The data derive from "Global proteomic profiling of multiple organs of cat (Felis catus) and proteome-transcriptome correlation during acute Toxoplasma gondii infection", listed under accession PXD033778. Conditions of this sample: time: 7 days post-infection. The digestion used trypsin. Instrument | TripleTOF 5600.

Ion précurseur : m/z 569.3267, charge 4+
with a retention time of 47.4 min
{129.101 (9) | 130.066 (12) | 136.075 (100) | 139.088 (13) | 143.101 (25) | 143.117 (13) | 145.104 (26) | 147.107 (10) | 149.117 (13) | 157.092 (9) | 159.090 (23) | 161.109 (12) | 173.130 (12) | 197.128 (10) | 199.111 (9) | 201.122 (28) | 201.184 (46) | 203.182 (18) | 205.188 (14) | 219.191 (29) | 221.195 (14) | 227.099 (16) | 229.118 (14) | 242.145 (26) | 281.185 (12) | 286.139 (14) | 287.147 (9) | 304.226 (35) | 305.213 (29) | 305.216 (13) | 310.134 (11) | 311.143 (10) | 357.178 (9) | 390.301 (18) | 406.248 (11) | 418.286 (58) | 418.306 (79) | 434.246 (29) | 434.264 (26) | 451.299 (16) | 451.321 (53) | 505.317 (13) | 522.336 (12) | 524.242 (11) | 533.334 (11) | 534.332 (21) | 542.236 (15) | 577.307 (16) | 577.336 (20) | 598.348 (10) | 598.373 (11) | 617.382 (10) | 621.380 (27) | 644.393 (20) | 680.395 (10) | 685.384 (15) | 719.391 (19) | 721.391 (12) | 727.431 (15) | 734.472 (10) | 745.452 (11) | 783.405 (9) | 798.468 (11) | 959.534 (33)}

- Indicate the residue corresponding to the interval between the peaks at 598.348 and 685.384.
  With a residue mass of 87.032, serine (S) matches the gap of 87.036.

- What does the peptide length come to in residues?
  Residues: 15.

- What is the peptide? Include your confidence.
  [iTRAQ8plex]-LPETVDLGALYLSM[Oxidation]K[iTRAQ8plex]
Certainty: secure, 99%
Competing matches: none

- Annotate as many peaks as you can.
  m/z 136.075: immonium Y
m/z 286.139: internal DLG
m/z 305.213: intact tag
m/z 357.178: internal DLGA
m/z 390.301: a1
m/z 451.321: y1
m/z 598.348: y2
m/z 644.393: b3
m/z 685.384: y3
m/z 727.431: b4-H2O
m/z 734.472: y4-CH4SO
m/z 798.468: y4
m/z 959.534: b6

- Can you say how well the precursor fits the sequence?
  The expected m/z is 569.3273, making the error -1.1 ppm.

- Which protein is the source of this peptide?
  Pleckstrin (PLEK, A0ABI7Z0C4), residues 135 to 149.

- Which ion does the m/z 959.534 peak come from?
  The signal at m/z 959.534 corresponds to b6, namely the first 6 residues (LPETVD), charge 1+.

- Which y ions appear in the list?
  y1, y2, y3 and y4.